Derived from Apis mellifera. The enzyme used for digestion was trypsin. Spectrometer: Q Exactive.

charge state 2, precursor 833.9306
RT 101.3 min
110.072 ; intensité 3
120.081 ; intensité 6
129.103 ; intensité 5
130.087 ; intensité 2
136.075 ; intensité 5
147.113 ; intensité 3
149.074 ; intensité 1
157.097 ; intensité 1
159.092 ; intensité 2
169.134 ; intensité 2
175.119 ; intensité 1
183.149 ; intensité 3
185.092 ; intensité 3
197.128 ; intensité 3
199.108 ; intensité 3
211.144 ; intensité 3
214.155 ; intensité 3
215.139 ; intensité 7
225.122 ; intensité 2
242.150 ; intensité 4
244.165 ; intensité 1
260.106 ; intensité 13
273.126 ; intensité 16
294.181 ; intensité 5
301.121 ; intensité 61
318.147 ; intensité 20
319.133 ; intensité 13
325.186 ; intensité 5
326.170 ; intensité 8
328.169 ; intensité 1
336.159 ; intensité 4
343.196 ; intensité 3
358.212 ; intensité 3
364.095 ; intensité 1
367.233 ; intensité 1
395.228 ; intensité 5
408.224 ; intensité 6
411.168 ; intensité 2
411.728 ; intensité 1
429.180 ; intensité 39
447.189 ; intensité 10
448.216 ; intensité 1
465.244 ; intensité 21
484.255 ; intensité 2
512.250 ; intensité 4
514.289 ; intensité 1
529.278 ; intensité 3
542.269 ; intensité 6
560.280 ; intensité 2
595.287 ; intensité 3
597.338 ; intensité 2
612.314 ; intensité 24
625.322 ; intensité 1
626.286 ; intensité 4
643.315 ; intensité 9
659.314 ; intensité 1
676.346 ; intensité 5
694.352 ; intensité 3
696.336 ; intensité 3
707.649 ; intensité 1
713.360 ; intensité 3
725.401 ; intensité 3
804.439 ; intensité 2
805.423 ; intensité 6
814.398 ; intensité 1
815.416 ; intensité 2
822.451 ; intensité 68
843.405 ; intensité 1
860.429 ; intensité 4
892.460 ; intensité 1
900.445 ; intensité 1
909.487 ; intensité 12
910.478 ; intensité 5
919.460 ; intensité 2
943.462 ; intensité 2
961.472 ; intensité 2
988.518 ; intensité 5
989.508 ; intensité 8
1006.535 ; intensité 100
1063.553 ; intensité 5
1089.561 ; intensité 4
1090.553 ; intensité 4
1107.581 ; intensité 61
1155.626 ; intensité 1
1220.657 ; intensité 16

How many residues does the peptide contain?
15 residues long.

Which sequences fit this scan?
GIM(+15.99)Q(+0.98)ITPSPLFGNFK (fairly high, 90%)

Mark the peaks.
120.081 [imm F], 129.103 [y1-H2O], 130.087 [y1-NH3], 147.113 [y1], 157.097 [int PS-CO], 183.149 [int PL-CO], 185.092 [int PS], 197.128 [int IT-H2O], 199.108 [int TP], 211.144 [int PL], 215.139 [int IT], 294.181 [y2], 318.147 [b3], 358.212 [int PLF], 395.228 [int PSPL], 408.224 [y3], 411.728 [y7++], 429.180 [b4-H2O], 447.189 [b4], 448.216 [y4-NH3], 465.244 [y4], 529.278 [int PLFGN], 542.269 [b5-H2O], 560.280 [b5], 595.287 [y5-NH3], 612.314 [y5], 643.315 [b6-H2O], 676.346 [int PLFGNF], 725.401 [y6], 805.423 [y14++], 822.451 [y7], 892.460 [y8-NH3], 909.487 [y8], 988.518 [y9-H2O], 989.508 [y9-NH3], 1006.535 [y9], 1089.561 [y10-H2O], 1090.553 [y10-NH3], 1107.581 [y10], 1220.657 [y11]